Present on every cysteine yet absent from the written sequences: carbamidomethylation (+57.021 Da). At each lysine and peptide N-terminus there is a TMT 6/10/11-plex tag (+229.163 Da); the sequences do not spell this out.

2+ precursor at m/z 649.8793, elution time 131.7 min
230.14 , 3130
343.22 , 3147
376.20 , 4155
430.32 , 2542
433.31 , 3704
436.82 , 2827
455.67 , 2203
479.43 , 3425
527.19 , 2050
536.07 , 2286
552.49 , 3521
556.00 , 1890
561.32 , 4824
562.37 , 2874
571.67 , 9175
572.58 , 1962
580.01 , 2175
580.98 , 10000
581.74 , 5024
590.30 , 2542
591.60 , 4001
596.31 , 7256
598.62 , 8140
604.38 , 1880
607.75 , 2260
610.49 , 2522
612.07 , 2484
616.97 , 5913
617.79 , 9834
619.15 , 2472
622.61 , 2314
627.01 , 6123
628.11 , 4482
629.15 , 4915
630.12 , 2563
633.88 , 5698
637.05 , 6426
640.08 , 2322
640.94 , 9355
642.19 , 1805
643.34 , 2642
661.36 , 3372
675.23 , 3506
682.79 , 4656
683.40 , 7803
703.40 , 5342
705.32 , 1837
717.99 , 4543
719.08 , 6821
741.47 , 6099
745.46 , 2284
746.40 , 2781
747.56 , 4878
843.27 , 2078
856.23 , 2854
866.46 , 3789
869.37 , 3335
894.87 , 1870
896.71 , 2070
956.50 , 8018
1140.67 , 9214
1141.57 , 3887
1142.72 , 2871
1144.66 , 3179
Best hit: LSCLYGK
Certainty: 0.99
Competing matches: none found
Modifications: only the fixed ones
Theoretical neutral mass: 1297.7470 Da
Precursor error: -2.3 ppm
Matched intensity: 20%
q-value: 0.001
Precursor neutral mass: 1297.744 Da
Explained peaks:
230.14 , 3130 none
343.22 , 3147 b1
376.20 , 4155 y1
430.32 , 2542 b2
433.31 , 3704 y2
436.82 , 2827 none
455.67 , 2203 none
479.43 , 3425 none
527.19 , 2050 none
536.07 , 2286 none
552.49 , 3521 none
556.00 , 1890 none
561.32 , 4824 none
562.37 , 2874 none
571.67 , 9175 none
572.58 , 1962 none
580.01 , 2175 none
580.98 , 10000 none
581.74 , 5024 none
590.30 , 2542 b3
591.60 , 4001 none
596.31 , 7256 y3
598.62 , 8140 none
604.38 , 1880 none
607.75 , 2260 none
610.49 , 2522 none
612.07 , 2484 none
616.97 , 5913 none
617.79 , 9834 none
619.15 , 2472 none
622.61 , 2314 none
627.01 , 6123 none
628.11 , 4482 none
629.15 , 4915 none
630.12 , 2563 none
633.88 , 5698 none
637.05 , 6426 none
640.08 , 2322 none
640.94 , 9355 precursor-18^2
642.19 , 1805 none
643.34 , 2642 none
661.36 , 3372 none
675.23 , 3506 none
682.79 , 4656 none
683.40 , 7803 none
703.40 , 5342 b4
705.32 , 1837 none
717.99 , 4543 none
719.08 , 6821 none
741.47 , 6099 none
745.46 , 2284 none
746.40 , 2781 none
747.56 , 4878 none
843.27 , 2078 none
856.23 , 2854 none
866.46 , 3789 b5
869.37 , 3335 y5
894.87 , 1870 none
896.71 , 2070 none
956.50 , 8018 y6
1140.67 , 9214 none
1141.57 , 3887 none
1142.72 , 2871 none
1144.66 , 3179 none

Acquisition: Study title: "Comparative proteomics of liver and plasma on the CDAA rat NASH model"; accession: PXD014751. Organism(s): Rattus norvegicus. Conditions of this sample: strain: Han Wistar (RjHan:WI); time: 12 weeks on diet; diet: CDAA and CSAA animals mixed in one TMT plex. The digestion used trypsin. Note that the data were acquired on Orbitrap Fusion Lumos with CID fragmentation. MS2 resolution: low (0.5 m/z tolerance).